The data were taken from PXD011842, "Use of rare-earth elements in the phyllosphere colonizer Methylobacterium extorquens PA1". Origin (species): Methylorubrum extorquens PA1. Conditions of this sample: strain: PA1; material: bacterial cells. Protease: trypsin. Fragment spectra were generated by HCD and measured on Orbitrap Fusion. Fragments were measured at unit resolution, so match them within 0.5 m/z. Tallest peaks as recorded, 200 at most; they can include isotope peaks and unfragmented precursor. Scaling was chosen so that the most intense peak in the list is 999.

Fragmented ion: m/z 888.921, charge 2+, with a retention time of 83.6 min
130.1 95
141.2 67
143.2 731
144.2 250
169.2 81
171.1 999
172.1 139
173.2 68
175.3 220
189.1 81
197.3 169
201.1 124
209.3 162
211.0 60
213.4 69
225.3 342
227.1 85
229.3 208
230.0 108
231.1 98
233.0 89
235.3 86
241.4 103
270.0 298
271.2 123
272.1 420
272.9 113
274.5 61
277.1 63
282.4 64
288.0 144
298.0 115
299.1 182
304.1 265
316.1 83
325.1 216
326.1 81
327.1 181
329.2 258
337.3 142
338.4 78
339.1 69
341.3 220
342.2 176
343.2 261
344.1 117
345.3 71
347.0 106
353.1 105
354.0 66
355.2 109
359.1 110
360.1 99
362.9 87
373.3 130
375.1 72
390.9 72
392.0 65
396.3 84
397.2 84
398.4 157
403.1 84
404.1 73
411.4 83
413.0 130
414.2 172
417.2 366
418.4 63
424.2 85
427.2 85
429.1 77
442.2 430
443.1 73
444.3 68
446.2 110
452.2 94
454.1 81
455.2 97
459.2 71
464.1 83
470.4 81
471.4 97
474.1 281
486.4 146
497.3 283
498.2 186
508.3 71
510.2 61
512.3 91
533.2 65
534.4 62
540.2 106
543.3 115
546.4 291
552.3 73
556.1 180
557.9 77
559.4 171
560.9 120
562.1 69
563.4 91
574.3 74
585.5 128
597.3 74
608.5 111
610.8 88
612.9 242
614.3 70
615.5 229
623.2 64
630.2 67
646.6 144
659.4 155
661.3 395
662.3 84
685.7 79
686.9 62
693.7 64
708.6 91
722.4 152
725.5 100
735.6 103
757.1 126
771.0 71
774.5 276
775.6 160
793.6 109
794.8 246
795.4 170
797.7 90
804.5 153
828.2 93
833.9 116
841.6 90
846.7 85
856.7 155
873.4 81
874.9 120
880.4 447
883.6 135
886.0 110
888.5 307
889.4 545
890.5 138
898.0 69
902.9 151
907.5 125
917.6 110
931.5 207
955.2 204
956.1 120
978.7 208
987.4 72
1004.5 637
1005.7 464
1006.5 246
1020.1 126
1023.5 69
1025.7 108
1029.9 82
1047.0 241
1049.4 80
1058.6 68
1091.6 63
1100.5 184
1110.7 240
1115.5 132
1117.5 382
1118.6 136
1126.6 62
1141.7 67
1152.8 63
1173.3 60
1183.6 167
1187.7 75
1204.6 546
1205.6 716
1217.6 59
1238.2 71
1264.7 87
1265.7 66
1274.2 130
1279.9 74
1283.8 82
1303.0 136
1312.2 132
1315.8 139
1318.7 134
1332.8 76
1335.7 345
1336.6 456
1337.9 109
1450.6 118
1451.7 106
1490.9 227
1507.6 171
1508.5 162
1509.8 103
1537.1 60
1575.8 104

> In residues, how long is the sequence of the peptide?
16 residues in total.

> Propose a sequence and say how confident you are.
VAVGDMSLDDLDELER 0.99

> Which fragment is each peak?
- a2, 143.2
- b2, 171.1
- y2, 304.1
- a5, 414.2
- y3, 417.2
- b5-18, 424.2
- b5, 442.2
- b5 M+1, 443.1
- y4, 546.4
- y9^2+, 559.4
- y5, 661.3
- y5 M+1, 662.3
- y6, 774.5
- y6 M+1, 775.6
- precursor-18^2+, 880.4
- y8-17, 987.4
- y8, 1004.5
- y8 M+1, 1005.7
- y9-17, 1100.5
- y9, 1117.5
- y9 M+1, 1118.6
- y10, 1204.6
- y11, 1335.7
- y12, 1450.6
- y12 M+1, 1451.7
- y13, 1507.6
- y13 M+1, 1508.5

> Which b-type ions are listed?
b2 and b5.

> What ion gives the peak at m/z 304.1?
m/z 304.1, ion y2, the last 2 residues (ER), charge 1+.